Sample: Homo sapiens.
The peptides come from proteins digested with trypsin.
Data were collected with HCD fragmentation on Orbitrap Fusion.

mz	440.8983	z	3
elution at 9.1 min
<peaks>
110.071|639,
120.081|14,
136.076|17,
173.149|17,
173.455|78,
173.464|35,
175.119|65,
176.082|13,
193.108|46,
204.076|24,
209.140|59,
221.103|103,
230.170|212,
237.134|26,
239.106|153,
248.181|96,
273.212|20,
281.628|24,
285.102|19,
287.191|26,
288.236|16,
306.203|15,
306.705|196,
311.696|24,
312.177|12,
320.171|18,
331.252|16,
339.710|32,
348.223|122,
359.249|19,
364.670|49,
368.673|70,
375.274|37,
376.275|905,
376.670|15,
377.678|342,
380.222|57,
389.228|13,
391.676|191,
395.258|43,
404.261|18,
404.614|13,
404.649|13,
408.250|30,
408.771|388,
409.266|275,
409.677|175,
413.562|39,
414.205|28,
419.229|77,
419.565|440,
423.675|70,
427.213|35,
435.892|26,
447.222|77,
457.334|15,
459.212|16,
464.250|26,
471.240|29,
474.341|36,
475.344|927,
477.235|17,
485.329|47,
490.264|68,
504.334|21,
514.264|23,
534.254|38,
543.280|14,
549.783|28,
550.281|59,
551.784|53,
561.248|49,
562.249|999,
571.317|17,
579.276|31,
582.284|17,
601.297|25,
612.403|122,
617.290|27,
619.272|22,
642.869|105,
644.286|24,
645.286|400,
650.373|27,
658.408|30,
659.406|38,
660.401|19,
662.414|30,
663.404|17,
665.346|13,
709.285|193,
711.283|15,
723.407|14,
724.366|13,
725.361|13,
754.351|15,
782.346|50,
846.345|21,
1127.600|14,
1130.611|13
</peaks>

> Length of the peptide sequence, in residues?
7 residues in total.

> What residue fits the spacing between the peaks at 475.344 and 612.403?
The separation is 137.059, consistent with histidine (H) at residue mass 137.059.

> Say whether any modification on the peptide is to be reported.
Yes. Present: a TMT 6/10/11-plex tag on the N-terminus, carbamidomethylation on C2, oxidation on M4 and a TMT 6/10/11-plex tag on K7.

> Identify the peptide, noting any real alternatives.
[TMT6plex]-GC[Carbamidomethyl]DM[Oxidation]HVK[TMT6plex] (99%)

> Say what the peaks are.
b3 562.249, y2 475.344, y1 376.275, Imm-H 110.071, precursor-CH4SO(3+) 419.565, b4-CH4SO 645.286, whole tag 230.170, y3(2+) 306.705, b4 709.285, y4-CH4SO(2+) 348.223, y3 612.403, b2 447.222, a2 419.229, b5(2+) 423.675, int HV-CO 209.140, y4(2+) 380.222, b5-CH4SO 782.346, a3 534.254, b1 287.191, int HV 237.134, b5 846.345, int M[Oxidation]H 285.102, y1-NH3 359.249, y2-H2O 457.334

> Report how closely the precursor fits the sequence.
Theoretical m/z = 440.8983, thus error = -0.1 ppm.

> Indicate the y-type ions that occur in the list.
y1, y2, y3 and y4.

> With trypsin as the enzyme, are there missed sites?
It has none.

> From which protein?
Sperm acrosome-associated protein 5 (SPACA5, Q96QH8), residues 146 to 152.